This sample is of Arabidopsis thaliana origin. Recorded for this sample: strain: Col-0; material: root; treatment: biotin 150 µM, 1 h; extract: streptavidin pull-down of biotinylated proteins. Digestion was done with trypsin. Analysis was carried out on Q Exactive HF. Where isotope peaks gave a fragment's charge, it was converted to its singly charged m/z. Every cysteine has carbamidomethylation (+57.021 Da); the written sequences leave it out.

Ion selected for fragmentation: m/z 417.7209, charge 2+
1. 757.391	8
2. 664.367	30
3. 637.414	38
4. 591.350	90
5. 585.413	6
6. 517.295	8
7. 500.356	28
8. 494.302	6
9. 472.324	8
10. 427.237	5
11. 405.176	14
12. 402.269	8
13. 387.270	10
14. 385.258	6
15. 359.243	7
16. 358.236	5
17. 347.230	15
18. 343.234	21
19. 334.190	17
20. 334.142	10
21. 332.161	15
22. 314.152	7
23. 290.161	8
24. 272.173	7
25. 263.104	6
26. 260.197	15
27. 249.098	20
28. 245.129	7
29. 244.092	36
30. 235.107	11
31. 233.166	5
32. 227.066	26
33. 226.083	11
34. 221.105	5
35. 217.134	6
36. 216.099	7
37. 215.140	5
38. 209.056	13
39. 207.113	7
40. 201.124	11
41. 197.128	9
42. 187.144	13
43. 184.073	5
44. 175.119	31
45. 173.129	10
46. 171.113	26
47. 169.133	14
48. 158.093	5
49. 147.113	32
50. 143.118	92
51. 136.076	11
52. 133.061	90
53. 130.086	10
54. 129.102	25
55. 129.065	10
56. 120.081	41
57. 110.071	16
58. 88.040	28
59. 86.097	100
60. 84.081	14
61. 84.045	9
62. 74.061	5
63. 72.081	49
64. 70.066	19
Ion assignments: 147.113 = y1; 260.197 = y2; 347.230 = y3; 494.302 = y4; 591.350 = y5; 244.092 = b2; 129.102 = y1-H2O; 130.086 = y1-NH3; 226.083 = b2-H2O; 227.066 = b2-NH3; 88.040 = a1; 216.099 = a2; 314.152 = internal PFS-H2O; 332.161 = internal PFS; 70.066 = imm. P; 84.045 = imm. Q-NH3; 84.081 = imm. K-NH3; 86.097 = imm. L/I; 120.081 = imm. F
Plausible peptides: {"DQPFSIK": "99%"}
Share of listed intensity explained: 41%; Bonds covered: 5 of 6; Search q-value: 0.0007; Neutral mass: 833.427 Da; Stretches of unproven order: D1-Q2